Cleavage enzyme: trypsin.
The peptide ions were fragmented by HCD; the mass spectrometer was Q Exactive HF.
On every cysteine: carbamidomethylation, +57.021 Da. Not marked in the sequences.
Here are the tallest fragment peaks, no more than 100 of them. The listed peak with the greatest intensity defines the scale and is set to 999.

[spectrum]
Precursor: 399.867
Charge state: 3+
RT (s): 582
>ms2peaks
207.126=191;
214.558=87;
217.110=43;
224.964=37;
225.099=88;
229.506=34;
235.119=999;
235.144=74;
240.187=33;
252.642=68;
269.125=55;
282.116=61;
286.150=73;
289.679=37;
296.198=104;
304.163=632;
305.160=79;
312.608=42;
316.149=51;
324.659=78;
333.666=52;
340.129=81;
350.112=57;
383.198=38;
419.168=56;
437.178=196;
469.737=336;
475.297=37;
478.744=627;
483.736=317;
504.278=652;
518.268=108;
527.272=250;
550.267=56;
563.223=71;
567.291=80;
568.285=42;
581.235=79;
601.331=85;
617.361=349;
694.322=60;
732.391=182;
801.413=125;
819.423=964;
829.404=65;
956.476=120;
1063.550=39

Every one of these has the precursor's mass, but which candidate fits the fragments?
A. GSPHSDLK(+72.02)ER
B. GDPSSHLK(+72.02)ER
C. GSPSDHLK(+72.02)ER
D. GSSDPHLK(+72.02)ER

Choice A, GSPHSDLK(+72.02)ER.

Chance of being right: 90%
Fragment annotation: 207.126 = int. PH-CO; 225.099 = int. HS; 235.119 = int. PH; 252.642 = y3++; 282.116 = b6-H2O++; 286.150 = y2-H2O+; 304.163 = y2+; 316.149 = int. SDL; 340.129 = int. HSD; 437.178 = int. PHSD; 469.737 = y7-H2O++; 478.744 = y7++; 504.278 = y3+; 518.268 = y8-H2O++; 527.272 = y8++; 550.267 = int. PHSDL; 563.223 = b6-H2O+; 581.235 = b6+; 617.361 = y4+; 694.322 = b7+; 732.391 = y5+; 801.413 = y6-H2O+; 819.423 = y6+; 956.476 = y7+